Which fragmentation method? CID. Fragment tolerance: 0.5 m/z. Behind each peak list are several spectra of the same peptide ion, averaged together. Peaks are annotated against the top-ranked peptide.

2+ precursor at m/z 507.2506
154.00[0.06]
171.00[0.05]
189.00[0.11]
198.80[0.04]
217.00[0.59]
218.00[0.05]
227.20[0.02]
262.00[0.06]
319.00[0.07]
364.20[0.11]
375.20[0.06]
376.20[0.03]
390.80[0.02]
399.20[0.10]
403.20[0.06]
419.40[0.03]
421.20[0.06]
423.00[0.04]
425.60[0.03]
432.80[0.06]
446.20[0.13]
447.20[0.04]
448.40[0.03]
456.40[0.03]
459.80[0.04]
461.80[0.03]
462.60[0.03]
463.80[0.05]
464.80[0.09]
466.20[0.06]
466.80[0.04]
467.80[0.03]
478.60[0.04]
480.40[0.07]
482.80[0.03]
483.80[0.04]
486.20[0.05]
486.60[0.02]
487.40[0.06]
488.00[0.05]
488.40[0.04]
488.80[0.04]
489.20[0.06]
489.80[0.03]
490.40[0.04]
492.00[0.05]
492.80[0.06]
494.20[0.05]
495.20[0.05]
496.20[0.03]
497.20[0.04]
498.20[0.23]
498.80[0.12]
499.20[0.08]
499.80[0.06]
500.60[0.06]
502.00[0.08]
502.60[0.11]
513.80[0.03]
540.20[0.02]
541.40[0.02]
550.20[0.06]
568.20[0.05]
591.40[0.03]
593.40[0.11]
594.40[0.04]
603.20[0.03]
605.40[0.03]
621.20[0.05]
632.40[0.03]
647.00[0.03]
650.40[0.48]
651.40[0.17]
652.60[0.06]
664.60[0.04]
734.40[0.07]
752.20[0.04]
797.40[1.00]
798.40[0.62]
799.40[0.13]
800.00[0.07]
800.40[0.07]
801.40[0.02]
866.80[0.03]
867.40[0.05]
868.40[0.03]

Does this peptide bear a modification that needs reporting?
The answer is no.

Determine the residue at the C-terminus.
Lysine, K.

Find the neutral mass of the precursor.
M = (m/z − 1.00728) × 2 = 1012.487 Da.

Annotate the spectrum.
- y3, 375.20
- y4, 446.20
- y5, 593.40
- y6, 650.40
- y7, 797.40
- y7(2+), 399.20
- b2, 217.00
- b3, 364.20
- b4, 421.20
- b5, 568.20
- b8, 867.40
- y6-H2O, 632.40
- b4-H2O, 403.20
- b5-H2O, 550.20
- b7-H2O, 734.40
- a2, 189.00
- parent-H2O(2+), 498.20
- y4+i, 447.20
- y5+i, 594.40
- y6+i, 651.40
- y7+i, 798.40
- b8+i, 868.40

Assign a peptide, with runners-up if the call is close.
1. SEFGFAIDK: very high

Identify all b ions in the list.
b2, b3, b4, b5 and b8.